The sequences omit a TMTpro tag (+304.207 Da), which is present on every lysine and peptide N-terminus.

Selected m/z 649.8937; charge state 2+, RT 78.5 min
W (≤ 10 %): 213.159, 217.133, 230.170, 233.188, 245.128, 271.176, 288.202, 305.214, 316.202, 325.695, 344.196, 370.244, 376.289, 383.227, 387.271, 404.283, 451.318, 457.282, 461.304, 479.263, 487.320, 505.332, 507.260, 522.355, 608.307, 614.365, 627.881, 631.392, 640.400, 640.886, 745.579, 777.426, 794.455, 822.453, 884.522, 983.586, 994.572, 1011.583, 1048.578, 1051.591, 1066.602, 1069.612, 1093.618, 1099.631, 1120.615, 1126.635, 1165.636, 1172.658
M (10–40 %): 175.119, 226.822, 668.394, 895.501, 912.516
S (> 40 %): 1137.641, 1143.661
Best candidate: VTYPFVLR
Probability correct: 99%
Alternative assignments: none found
PTMs: only the fixed ones; Monoisotopic mass: 1297.7719 Da; Matched intensity: 35%; From protein: Hypothetical abductin-like protein (Bd2372, Q6MKL6); Position in protein: 364-371; Organism: Bdellovibrio bacteriovorus
Fragment matches:
b3+	668.39
y1+	175.12
y7+	895.50
b5+	912.52
y5-NH3+	614.37
b1+	404.28
internal PFV	344.20
y5+	631.39
b2+	505.33
b6+	1011.58
a1+	376.29
y6+	794.46
intact tag	305.21
a5+	884.52
y2-NH3+	271.18
a3+	640.40
y3-NH3+	370.24
internal PFVL	457.28
y3+	387.27
y6-NH3+	777.43
y2+	288.20
b2-H2O+	487.32
prec-H2O++	640.89
y5++	316.20
a6+	983.59
internal YPFV	507.26

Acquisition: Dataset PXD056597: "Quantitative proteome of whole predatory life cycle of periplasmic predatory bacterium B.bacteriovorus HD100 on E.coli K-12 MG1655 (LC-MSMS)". Source species: Bdellovibrio bacteriovorus HD100. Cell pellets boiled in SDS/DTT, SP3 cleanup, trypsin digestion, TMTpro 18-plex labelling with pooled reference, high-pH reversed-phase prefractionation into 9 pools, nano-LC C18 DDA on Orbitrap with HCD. Experimental condition: strain: HD100 and K-12 MG1655; material: cell pellet; genotype: wild type; medium: Ca/HEPES buffer. Enzyme: trypsin. Instrument for these spectra: Orbitrap Fusion Lumos.